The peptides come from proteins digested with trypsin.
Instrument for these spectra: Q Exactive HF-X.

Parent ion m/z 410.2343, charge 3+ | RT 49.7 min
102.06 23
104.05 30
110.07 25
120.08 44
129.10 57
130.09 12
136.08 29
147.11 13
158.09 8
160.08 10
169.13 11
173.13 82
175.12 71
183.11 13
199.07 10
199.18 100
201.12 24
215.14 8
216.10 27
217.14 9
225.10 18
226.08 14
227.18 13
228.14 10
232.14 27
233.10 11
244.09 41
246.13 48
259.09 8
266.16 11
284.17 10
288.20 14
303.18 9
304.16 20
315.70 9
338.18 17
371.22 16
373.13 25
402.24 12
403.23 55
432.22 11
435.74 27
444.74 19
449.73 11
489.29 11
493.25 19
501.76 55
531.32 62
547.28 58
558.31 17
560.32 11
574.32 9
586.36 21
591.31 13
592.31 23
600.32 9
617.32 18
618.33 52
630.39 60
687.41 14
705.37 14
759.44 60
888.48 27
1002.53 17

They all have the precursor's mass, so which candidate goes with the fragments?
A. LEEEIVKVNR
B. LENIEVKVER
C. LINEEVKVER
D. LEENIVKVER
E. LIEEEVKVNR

LINEEVKVER, labeled C.

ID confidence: 0.99
Ion assignments:
a2: 199.18
y1: 175.12
y4: 531.32
y6: 759.44
y5: 630.39
y8 2+: 501.76
y3: 403.23
int. NE: 244.09
y7: 888.48
int. NE-CO: 216.10
y7-H2O 2+: 435.74
int. NEE: 373.13
immonium E: 102.06
y2: 304.16
y8-NH3 2+: 493.25
y7 2+: 444.74
y8: 1002.53
y9 2+: 558.31
y6-H2O 2+: 371.22
int. NE-H2O: 226.08
b2: 227.18
y4 2+: 266.16
int. IN: 228.14
y5 2+: 315.70
int. EE: 259.09
y1-NH3: 158.09